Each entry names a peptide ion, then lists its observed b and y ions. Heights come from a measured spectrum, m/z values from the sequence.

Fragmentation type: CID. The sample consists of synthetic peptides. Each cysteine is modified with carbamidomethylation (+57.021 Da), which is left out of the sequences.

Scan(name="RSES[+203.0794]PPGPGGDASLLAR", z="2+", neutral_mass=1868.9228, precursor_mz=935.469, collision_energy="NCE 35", ions=[(630.39, 999, "y6+"), (1240.54, 789, "b11+"), (1207.64, 170, "y13+"), (1497.75, 150, "y14+"), (373.18, 110, "b3+"), (663.29, 90, "b4+"), (914.42, 90, "b7+"), (604.33, 80, "y13++"), (1695.82, 80, "b16+"), (956.52, 50, "y10+"), (1013.54, 50, "y11+"), (1110.59, 50, "y12+"), (1713.83, 50, "y16+"), (812.89, 40, "b15++"), (559.36, 30, "y5+"), (802.44, 30, "y8+"), (1511.70, 30, "b14+"), (745.42, 20, "y7+"), (813.90, 20, "y15++"), (1125.52, 20, "b10+"), (1311.58, 20, "b12+"), (1626.80, 20, "y15+"), (359.24, 10, "y3+"), (756.35, 10, "b14++"), (848.41, 10, "b16++"), (859.46, 10, "y9+"), (1068.50, 10, "b9+"), (1624.78, 10, "b15+")])

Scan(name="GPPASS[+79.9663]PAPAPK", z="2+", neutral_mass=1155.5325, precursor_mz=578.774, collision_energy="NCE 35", ions=[(1002.47, 999, "y10+"), (412.26, 500, "y4+"), (501.74, 460, "y10++"), (244.17, 360, "y2+"), (550.26, 350, "y11++"), (323.17, 320, "b4+"), (834.38, 300, "y8+"), (913.38, 270, "b10+"), (747.34, 210, "y7+"), (905.41, 170, "y9+"), (410.20, 130, "b5+"), (745.29, 100, "b8+"), (252.13, 90, "b3+"), (483.29, 90, "y5+"), (417.69, 80, "y8++"), (315.20, 40, "y3+"), (1010.43, 40, "b11+"), (674.25, 30, "b7+"), (842.34, 30, "b9+"), (453.21, 20, "y9++"), (374.18, 10, "y7++")])

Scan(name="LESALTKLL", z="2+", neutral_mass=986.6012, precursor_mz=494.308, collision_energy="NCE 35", ions=[(745.48, 999, "y7+"), (856.51, 639, "b8+"), (243.13, 370, "b2+"), (743.43, 370, "b7+"), (474.33, 360, "y4+"), (428.76, 340, "b8++"), (587.41, 220, "y5+"), (245.19, 190, "y2+"), (373.28, 170, "y3+"), (615.33, 130, "b6+"), (658.45, 130, "y6+"), (437.77, 110, "y8++"), (514.29, 110, "b5+"), (330.17, 90, "b3+"), (401.20, 90, "b4+"), (372.22, 60, "b7++"), (874.52, 40, "y8+"), (294.21, 20, "y5++")])

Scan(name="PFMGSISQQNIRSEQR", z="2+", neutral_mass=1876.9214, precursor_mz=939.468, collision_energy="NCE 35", ions=[(1575.76, 999, "b14+"), (303.18, 354, "y2+"), (1359.68, 291, "b12+"), (1703.82, 291, "b15+"), (519.25, 208, "y4+"), (751.89, 187, "y13++"), (679.86, 146, "y11++"), (817.41, 146, "y14++"), (623.32, 125, "y10++"), (788.44, 125, "y6+"), (1203.58, 104, "b11+"), (520.22, 83, "b5+"), (723.86, 83, "b13++"), (852.41, 83, "b15++"), (902.48, 83, "y7+"), (433.19, 62, "b4+"), (633.31, 62, "b6+"), (848.40, 62, "b8+"), (890.94, 62, "y15++"), (376.17, 42, "b3+"), (675.35, 42, "y5+"), (976.46, 42, "b9+"), (1090.50, 42, "b10+"), (1158.60, 42, "y9+"), (1245.63, 42, "y10+"), (432.22, 21, "y3+"), (579.80, 21, "y9++"), (1030.54, 21, "y8+"), (1446.72, 21, "b13+")])

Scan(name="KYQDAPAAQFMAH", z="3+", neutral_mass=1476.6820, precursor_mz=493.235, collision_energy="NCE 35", ions=[(487.24, 999, "b9++"), (675.30, 370, "y12++"), (505.22, 290, "y4+"), (436.71, 260, "y8++"), (606.29, 220, "b5+"), (423.21, 210, "b8++"), (633.28, 170, "y5+"), (774.38, 140, "b7+"), (156.08, 130, "y1+"), (352.66, 130, "y6++"), (626.29, 130, "b11++"), (358.15, 110, "y3+"), (388.18, 110, "y7++"), (472.23, 100, "y9++"), (560.77, 90, "b10++"), (317.14, 80, "y5++"), (661.81, 70, "b12++"), (704.32, 70, "y6+"), (775.36, 70, "y7+"), (845.42, 70, "b8+"), (253.12, 40, "y4++"), (227.11, 20, "y2+"), (303.65, 20, "b5++"), (420.22, 20, "b3+"), (529.74, 20, "y10++"), (535.25, 20, "b4+"), (872.41, 20, "y8+"), (973.47, 10, "b9+")])

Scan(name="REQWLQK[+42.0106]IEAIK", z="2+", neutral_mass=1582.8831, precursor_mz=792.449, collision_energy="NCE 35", ions=[(1324.70, 999, "b10+"), (1253.66, 779, "b9+"), (1437.78, 749, "b11+"), (1011.54, 729, "b7+"), (1124.62, 669, "b8+"), (506.27, 609, "b7++"), (841.43, 579, "b6+"), (627.34, 509, "b9++"), (713.37, 430, "b5+"), (662.85, 360, "b10++"), (562.81, 330, "b8++"), (331.23, 220, "y3+"), (460.28, 220, "y4+"), (600.29, 170, "b4+"), (743.47, 160, "y6+"), (573.36, 150, "y5+"), (260.20, 90, "y2+"), (871.52, 90, "y7+"), (714.40, 80, "y11++"), (414.21, 70, "b3+"), (719.40, 70, "b11++"), (984.61, 70, "y8+"), (1170.69, 60, "y9+"), (1427.79, 50, "y11+"), (286.15, 40, "b2+"), (492.81, 40, "y8++"), (1298.75, 40, "y10+"), (649.88, 10, "y10++")])

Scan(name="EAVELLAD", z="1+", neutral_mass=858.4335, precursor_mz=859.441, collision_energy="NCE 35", ions=[(726.40, 999, "b7+"), (655.37, 729, "b6+"), (542.28, 160, "b5+"), (560.29, 50, "y5+"), (429.20, 30, "b4+"), (431.25, 30, "y4+"), (300.16, 20, "b3+"), (730.40, 20, "y7+"), (659.36, 10, "y6+")])

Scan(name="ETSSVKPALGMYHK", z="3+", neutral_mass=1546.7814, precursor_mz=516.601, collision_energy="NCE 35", ions=[(659.35, 999, "y12++"), (635.30, 428, "y5+"), (318.13, 166, "b3+"), (522.79, 166, "y9++"), (374.69, 155, "y6++"), (572.32, 143, "y10++"), (447.24, 119, "y3+"), (410.21, 95, "y7++"), (458.74, 95, "y8++"), (578.28, 95, "y4+"), (615.84, 95, "y11++"), (701.35, 95, "b13++"), (709.88, 59, "y13++"), (748.38, 59, "y6+"), (231.10, 48, "b2+"), (289.64, 36, "y4++"), (916.47, 36, "y8+"), (284.17, 24, "y2+"), (485.76, 24, "b10++"), (632.82, 24, "b12++"), (819.42, 24, "y7+"), (147.11, 12, "y1+"), (457.25, 12, "b9++"), (800.41, 12, "b8+")])

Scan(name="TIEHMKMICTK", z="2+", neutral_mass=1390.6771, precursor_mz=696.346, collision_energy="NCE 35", ions=[(589.28, 999, "y9++"), (524.76, 989, "y8++"), (911.45, 759, "y7+"), (780.41, 699, "y6+"), (652.32, 609, "y5+"), (984.50, 509, "b8+"), (408.19, 420, "y3+"), (1048.51, 380, "y8+"), (612.28, 370, "b5+"), (1177.55, 310, "y9+"), (481.24, 260, "b4+"), (521.28, 240, "y4+"), (645.82, 200, "y10++"), (1144.53, 170, "b9+"), (623.29, 150, "b10++"), (740.38, 140, "b6+"), (871.42, 140, "b7+"), (1245.58, 120, "b10+"), (248.16, 90, "y2+"), (436.21, 90, "b7++"), (390.71, 80, "y6++"), (492.75, 70, "b8++"), (572.77, 60, "b9++"), (215.14, 40, "b2+"), (306.64, 30, "b5++"), (344.18, 30, "b3+"), (326.66, 20, "y5++"), (456.23, 20, "y7++")])

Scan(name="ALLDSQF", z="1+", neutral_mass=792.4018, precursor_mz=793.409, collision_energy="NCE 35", ions=[(628.33, 999, "b6+"), (609.29, 300, "y5+"), (500.27, 220, "b5+"), (413.24, 160, "b4+"), (496.20, 100, "y4+"), (381.18, 80, "y3+"), (298.21, 60, "b3+"), (294.14, 50, "y2+"), (722.37, 20, "y6+")])